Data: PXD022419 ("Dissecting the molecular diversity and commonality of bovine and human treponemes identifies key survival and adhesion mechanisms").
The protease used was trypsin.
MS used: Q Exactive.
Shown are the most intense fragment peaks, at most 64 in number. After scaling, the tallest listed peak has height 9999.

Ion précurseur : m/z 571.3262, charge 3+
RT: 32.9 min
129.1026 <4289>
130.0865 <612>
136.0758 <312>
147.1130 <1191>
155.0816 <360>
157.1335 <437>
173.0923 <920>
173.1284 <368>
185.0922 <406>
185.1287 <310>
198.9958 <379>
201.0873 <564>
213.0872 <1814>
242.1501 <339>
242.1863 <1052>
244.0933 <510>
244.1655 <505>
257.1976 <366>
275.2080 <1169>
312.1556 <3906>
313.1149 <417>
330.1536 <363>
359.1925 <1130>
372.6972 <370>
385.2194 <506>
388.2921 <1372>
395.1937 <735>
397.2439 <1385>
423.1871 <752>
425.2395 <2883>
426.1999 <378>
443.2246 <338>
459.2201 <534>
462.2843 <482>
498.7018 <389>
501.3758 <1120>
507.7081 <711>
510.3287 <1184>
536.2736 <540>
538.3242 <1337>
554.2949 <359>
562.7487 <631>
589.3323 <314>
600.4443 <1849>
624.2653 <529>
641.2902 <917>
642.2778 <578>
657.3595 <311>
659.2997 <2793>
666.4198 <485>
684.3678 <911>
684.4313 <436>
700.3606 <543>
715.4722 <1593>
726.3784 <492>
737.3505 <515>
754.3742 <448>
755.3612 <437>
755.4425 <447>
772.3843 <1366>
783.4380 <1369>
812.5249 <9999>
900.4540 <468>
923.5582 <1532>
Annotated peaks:
147.11  y_1
275.21  y_2
388.29  y_3
501.38  y_4
600.44  y_5
715.47  y_6
812.52  y_7
201.09  b_2
443.22  b_4
659.30  b_6
330.15  b_6++
772.38  b_7
783.44  b_14++
129.10  y_1-H2O
130.09  y_1-NH3
257.20  y_2-H2O
923.56  y_8-NH3
462.28  y_8-NH3++
312.16  b_3-NH3
426.20  b_4-NH3
641.29  b_6-H2O
642.28  b_6-NH3
754.37  b_7-H2O
755.36  b_7-NH3
173.09  a_2
185.09  internal PD-CO
213.09  internal PD
242.15  internal LQ
242.19  internal LK
244.09  internal NE
425.24  internal PDVI
459.22  internal KNES
538.32  internal PDVIL
666.42  internal PDVILK
Proposed peptide: AEKNESLQPDVILKK (99%)
Modifications: none
Theoretical neutral mass: 1710.9516 Da
Residues the ladder does not order: A1-E2, K3-N4, E5-S6